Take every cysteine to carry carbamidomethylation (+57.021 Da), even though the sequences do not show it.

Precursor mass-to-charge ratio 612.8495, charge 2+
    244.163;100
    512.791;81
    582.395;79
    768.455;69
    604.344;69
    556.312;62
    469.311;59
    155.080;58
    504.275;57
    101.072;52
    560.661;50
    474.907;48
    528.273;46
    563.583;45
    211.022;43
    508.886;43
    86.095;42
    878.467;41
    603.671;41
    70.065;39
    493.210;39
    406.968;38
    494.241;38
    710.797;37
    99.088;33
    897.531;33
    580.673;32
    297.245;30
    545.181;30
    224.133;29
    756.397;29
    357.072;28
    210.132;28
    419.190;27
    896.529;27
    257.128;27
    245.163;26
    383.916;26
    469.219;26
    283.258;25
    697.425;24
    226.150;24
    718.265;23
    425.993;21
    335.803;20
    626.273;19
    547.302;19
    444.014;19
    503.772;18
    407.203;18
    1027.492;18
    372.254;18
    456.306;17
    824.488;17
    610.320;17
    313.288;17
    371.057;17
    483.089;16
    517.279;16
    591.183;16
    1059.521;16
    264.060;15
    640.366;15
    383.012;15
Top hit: LSQQADLPKPK
Estimated confidence: 99%
Calculated mass: 1223.6874 Da; Backbone bonds with an ion: 9 of 10; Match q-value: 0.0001; Source protein: Protease HtpX homolog (htpX1, I3R0U4); Residues: 87-97; Precursor neutral mass: 1223.684 Da; Stretches of unproven order: P10-K11
Explained peaks: 70.065 [P immonium] | 86.095 [L/I immonium] | 244.163 [y2] | 372.254 [y3] | 469.311 [y4] | 504.275 [y9-NH3^2] | 512.791 [y9^2] | 528.273 [b5] | 547.302 [y10-H2O^2] | 556.312 [y10^2] | 582.395 [y5] | 604.344 [precursor-NH3^2] | 626.273 [b6-NH3] | 697.425 [y6] | 756.397 [b7] | 768.455 [y7] | 896.529 [y8]

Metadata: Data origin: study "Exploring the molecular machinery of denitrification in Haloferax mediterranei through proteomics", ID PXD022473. The biological material was derived from Haloferax mediterranei ATCC 33500. Sample conditions: strain: R-4 (ATCC 33500); material: membrane fraction (detergent micelles); genotype: wild type; treatment: anaerobic with 50 mM nitrate (denitrifying); time: 6 days anaerobic incubation; medium: 20% salt water with 0.5% yeast extract; extract: Triton X-100 solubilised membrane proteins; method: reversed-phase peptide LC, positive ESI QTOF, Auto MS/MS. Enzymatic digestion was performed using trypsin. Peptides were fragmented with CID.